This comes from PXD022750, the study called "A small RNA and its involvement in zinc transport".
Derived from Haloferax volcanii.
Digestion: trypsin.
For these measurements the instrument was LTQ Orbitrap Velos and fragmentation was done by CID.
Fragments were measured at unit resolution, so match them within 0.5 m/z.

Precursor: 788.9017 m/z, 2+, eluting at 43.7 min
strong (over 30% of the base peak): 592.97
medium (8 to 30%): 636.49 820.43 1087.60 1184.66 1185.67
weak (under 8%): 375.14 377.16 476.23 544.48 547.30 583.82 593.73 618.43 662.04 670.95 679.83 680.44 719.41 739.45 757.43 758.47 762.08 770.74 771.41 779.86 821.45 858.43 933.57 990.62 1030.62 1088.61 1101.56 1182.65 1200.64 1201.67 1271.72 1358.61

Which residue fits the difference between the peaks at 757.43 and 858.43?
gap=101.00; residue=threonine (T); residue mass=101.05

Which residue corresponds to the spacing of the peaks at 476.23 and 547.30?
The spacing of 71.07 matches alanine (A), whose residue mass is 71.04.

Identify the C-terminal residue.
Arginine (R).

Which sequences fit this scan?
1. AFSSPPGLTTAAVSDR - 99%

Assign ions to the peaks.
* 375.14 = b4-18
* 377.16 = y3
* 476.23 = y4
* 547.30 = y5
* 592.97 = y12^2+
* 636.49 = y13^2+
* 670.95 = y14-18^2+
* 679.83 = y14^2+
* 719.41 = y7
* 739.45 = b8-18
* 757.43 = b8
* 758.47 = b8 isotope
* 820.43 = y8
* 821.45 = y8 isotope
* 858.43 = b9
* 1087.60 = y11
* 1088.61 = y11 isotope
* 1101.56 = b12
* 1182.65 = b13-18
* 1184.66 = y12
* 1185.67 = y12 isotope
* 1200.64 = b13
* 1201.67 = b13 isotope

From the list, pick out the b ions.
b8, b9, b12 and b13.

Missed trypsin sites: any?
No missed sites.

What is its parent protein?
Alanine--glyoxylate aminotransferase family protein (JK351_16705, A0A8T5C449), residues 185 to 200; the same sequence is also encoded elsewhere (other genes: 2).

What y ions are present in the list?
y3, y4, y5, y7, y8, y11, y12, y13 and y14.